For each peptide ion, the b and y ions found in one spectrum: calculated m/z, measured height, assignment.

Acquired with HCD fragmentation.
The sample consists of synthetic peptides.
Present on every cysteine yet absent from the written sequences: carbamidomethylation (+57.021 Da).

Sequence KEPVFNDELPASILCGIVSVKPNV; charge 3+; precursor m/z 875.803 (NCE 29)
<pre>
118.086 ... 4 <y1>
232.129 ... 6 <y2>
258.145 ... 2 <b2>
329.182 ... 77 <y3>
454.266 ... 7 <b4>
457.277 ... 66 <y4>
536.795 ... 9 <y10^2+>
556.345 ... 23 <y5>
585.295 ... 3 <b10^2+>
593.337 ... 3 <y11^2+>
601.334 ... 3 <b5>
620.814 ... 8 <b11^2+>
643.377 ... 63 <y6>
664.330 ... 23 <b12^2+>
720.872 ... 13 <b13^2+>
742.446 ... 78 <y7>
777.414 ... 23 <b14^2+>
777.440 ... 23 <y15^2+>
830.404 ... 6 <b7>
855.530 ... 14 <y8>
857.429 ... 12 <b15^2+>
885.940 ... 22 <b16^2+>
912.551 ... 47 <y9>
942.482 ... 14 <b17^2+>
959.447 ... 10 <b8>
1072.531 ... 100 <b9>
1185.666 ... 19 <y11>
1240.621 ... 7 <b11>
1327.653 ... 10 <b12>
1440.737 ... 9 <b13>
</pre>

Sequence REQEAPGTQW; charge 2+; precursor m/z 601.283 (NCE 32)
<pre>
205.097 ... 21 <y1>
286.151 ... 2 <b2>
307.648 ... 2 <b5^2+>
333.156 ... 6 <y2>
414.210 ... 3 <b3>
435.209 ... 4 <b8^2+>
499.239 ... 1 <b9^2+>
543.252 ... 35 <b4>
588.278 ... 21 <y5>
614.289 ... 100 <b5>
659.315 ... 2 <y6>
711.342 ... 2 <b6>
768.363 ... 21 <b7>
869.411 ... 28 <b8>
997.470 ... 35 <b9>
</pre>

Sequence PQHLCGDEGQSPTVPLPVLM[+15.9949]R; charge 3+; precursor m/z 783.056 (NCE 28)
<pre>
175.119 ... 9 <y1>
226.119 ... 10 <b2>
316.183 ... 7 <y5^2+>
363.178 ... 2 <b3>
421.252 ... 10 <y7^2+>
435.238 ... 4 <y3>
470.786 ... 4 <y8^2+>
476.262 ... 5 <b4>
561.735 ... 8 <b10^2+>
569.836 ... 10 <y10^2+>
605.251 ... 15 <b11^2+>
613.352 ... 3 <y11^2+>
631.360 ... 21 <y5>
636.292 ... 4 <b5>
704.302 ... 9 <b13^2+>
808.341 ... 8 <b7>
841.496 ... 100 <y7>
937.383 ... 6 <b8>
940.565 ... 4 <y8>
994.405 ... 4 <b9>
1122.463 ... 10 <b10>
1138.665 ... 10 <y10>
1209.495 ... 17 <b11>
1225.697 ... 4 <y11>
1506.664 ... 6 <b14>
</pre>

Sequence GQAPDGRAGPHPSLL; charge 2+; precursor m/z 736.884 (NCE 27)
<pre>
186.087 ... 25 <b2>
245.186 ... 7 <y2>
257.124 ... 22 <b3>
332.218 ... 4 <y3>
429.271 ... 84 <y4>
502.785 ... 10 <y10^2+>
522.752 ... 29 <b11^2+>
571.279 ... 13 <b12^2+>
608.825 ... 63 <y12^2+>
614.794 ... 39 <b13^2+>
644.344 ... 39 <y13^2+>
671.337 ... 57 <b14^2+>
682.327 ... 7 <b7>
708.373 ... 5 <y14^2+>
720.404 ... 5 <y7>
753.364 ... 6 <b8>
791.441 ... 2 <y8>
810.385 ... 5 <b9>
1004.564 ... 11 <y10>
1044.497 ... 100 <b11>
1119.591 ... 2 <y11>
1216.643 ... 29 <y12>
1228.582 ... 2 <b13>
1287.680 ... 7 <y13>
</pre>